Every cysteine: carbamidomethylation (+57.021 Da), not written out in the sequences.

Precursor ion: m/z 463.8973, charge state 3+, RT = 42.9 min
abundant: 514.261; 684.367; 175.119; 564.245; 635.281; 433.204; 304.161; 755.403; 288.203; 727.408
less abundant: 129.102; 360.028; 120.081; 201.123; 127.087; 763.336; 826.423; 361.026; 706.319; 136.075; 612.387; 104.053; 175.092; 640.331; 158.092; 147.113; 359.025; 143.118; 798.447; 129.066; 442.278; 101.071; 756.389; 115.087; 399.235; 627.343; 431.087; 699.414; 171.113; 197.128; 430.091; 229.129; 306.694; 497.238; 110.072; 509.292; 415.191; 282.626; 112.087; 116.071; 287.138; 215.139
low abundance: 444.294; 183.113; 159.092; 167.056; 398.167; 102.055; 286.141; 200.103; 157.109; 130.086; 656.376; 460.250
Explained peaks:
  175.119 y1 +R
  304.161 y2 +E
  433.204 y3 +E
  564.245 y4 +M
  282.626 y4^2+
  635.281 y5 +A
  706.319 y6 +A
  763.336 y7 +G
  399.235 b3 +RIE
  514.261 b4 +D
  627.343 b5 +L
  684.367 b6 +G
  755.403 b7 +A
  157.109 y1-18
  158.092 y1-17
  287.138 y2-17
  415.191 y3-18
  127.087 b2-17^2+
  497.238 b4-17
  656.376 a6
  727.408 a7
  101.071 internal-GA-28
  129.066 internal-GA
  143.118 internal-LG-28
  171.113 internal-LG
  200.103 internal-GAA
  286.141 internal-DLG
  102.055 imm(E)
  104.053 imm(M)
  112.087 imm(R-17)
Sequences that fit:
* RIEDLGAAMEER 0.99
Molecular formula: C56H96N18O21S
Calculated monoisotopic mass: 1388.6718 Da
Precursor error: -1.3 ppm
Cleavages seen: 9 of 11
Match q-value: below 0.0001
Source protein: SH3 domain-containing protein (DPMN_194384, A0A9D3XYY4)
Organism: Dreissena polymorpha
Residues the ladder does not order: R1-E3

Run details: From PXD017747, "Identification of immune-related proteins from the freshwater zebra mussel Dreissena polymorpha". Sample organism: Dreissena polymorpha. For digestion, trypsin was used. Acquired on Q Exactive HF.